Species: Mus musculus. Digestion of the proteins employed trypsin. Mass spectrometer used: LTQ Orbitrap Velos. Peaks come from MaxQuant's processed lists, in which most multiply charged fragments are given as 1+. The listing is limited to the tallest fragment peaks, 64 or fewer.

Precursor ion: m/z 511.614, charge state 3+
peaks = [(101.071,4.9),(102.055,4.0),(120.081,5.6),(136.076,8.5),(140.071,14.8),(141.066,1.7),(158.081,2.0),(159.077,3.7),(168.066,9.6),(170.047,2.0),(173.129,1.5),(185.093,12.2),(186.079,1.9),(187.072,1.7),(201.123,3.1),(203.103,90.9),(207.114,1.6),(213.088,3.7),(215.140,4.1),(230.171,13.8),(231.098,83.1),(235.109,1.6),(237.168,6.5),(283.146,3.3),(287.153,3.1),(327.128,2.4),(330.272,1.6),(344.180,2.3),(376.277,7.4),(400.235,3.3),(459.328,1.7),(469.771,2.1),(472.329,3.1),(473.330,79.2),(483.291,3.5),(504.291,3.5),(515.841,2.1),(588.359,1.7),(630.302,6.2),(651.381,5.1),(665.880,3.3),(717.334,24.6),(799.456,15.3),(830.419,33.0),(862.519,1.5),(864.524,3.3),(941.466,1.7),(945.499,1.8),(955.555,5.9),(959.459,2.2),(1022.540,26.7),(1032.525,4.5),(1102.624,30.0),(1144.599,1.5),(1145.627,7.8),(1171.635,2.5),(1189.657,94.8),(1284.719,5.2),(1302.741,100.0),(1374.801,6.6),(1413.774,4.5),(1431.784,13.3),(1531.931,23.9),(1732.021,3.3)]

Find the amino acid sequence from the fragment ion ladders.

The neutral mass calculated from the precursor m/z 511.614 and charge 3+ is 1531.820 Da.

Beginning at water plus a proton (19.018), read the y ions from the C-terminus:
y1 376.277: +357.259 = K(+229.16)
y2 473.330: +97.053 = P
y3 588.359: +115.029 = D
y5 799.456: +211.097 = a gap that could be N + P
y6 955.555: +156.099 = R
y7 1102.624: +147.069 = F
y8 1189.657: +87.033 = S
y9 1302.741: +113.084 = L/I
y10 1431.784: +129.043 = E
The whole peptide (MH+) lies 101.04 above the last y ion, matching T

b ladder, starting at 1.007 for a proton, read from the N-terminus:
b2 231.098: +230.091 = a gap that could be E + T, or M + V
b3 344.180: +113.082 = L/I

Partial sequence: TELSFR[211.097]DPK[TMT6plex]. Mass does not tell L from I, so L stands for either.

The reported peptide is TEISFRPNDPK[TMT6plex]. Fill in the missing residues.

The gap of 211.097 is PN, calculated 211.096.
Calculated mass 1531.820 Da; observed 1531.820 Da.

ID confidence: high
What each peak is:
y1 376.277
y2 473.330
y2^2 237.168
y3 588.359
y5 799.456
y6 955.555
y7 1102.624
y8 1189.657
y9 1302.741
y10 1431.784
b2 231.098
b3 344.180
y6-NH3^2 469.771
y8-H2O 1171.635
y9-H2O 1284.719
y10-H2O 1413.774
b2-H2O 213.088
a2 203.103
internal IS-CO 173.129
internal IS 201.123
internal SF-CO 207.114
internal SF 235.109
internal ISFR 504.291
Imm-E 102.055
Imm-F 120.081
cleaved tag 230.171